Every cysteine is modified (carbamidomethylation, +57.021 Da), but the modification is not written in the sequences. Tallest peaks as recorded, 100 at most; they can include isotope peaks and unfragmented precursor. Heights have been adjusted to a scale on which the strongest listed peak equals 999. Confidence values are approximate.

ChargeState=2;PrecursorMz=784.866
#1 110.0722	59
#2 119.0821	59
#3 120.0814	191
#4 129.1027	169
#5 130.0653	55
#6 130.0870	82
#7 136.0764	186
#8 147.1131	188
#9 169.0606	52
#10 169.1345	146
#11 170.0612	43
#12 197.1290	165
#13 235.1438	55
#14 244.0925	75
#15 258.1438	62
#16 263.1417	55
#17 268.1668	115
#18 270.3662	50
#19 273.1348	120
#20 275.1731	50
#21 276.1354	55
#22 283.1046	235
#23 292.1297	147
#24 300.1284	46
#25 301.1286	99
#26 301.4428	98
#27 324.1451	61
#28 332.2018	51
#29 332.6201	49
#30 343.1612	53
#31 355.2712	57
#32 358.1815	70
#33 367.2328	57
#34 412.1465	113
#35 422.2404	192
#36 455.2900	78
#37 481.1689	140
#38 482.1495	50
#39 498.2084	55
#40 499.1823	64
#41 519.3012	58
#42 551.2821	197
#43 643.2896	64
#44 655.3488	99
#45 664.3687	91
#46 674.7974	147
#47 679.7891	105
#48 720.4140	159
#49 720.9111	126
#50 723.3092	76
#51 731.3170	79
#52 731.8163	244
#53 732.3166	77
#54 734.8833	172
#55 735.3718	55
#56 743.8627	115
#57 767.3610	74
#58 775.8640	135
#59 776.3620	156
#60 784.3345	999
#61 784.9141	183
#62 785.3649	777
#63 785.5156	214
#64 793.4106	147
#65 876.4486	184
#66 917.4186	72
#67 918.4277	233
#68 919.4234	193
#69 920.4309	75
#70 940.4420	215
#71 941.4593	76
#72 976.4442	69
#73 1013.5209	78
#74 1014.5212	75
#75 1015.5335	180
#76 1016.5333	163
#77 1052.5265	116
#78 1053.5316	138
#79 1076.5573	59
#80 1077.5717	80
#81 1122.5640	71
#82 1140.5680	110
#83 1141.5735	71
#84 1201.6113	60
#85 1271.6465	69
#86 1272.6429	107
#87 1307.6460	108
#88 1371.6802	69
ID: QGNESIM[Oxidation]EIEFQK, probability 99%
PTMs: oxidation on M7
Elemental formula: C66H105N17O25S
Monoisotopic mass: 1567.7188 Da
Share of listed intensity explained: 28%
Bond coverage: 10 of 12
Order taken from the database: Q1-N3
Explained peaks: 147.11 (y1), 275.17 (y2), 422.24 (y3), 551.28 (y4), 664.37 (y5), 793.41 (y6), 940.44 (y7), 1053.53 (y8), 1140.57 (y9), 300.13 (b3), 129.10 (y1-H2O), 130.09 (y1-NH3), 258.14 (y2-NH3), 876.45 (y7-CH4SO), 1076.56 (y9-CH4SO), 1122.56 (y9-H2O), 169.06 (b2-NH3), 283.10 (b3-NH3), 412.15 (b4-NH3), 499.18 (b5-NH3), 775.86 (precursor-H2O²⁺), 776.36 (precursor-NH3²⁺), 120.08 (immonium F), 1141.57 (y9+i)

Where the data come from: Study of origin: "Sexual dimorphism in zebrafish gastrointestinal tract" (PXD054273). Biological source: Danio rerio. The sample: material: gastrointestinal tract. Proteolysis: trypsin. Spectra were recorded on Q Exactive HF using HCD fragmentation.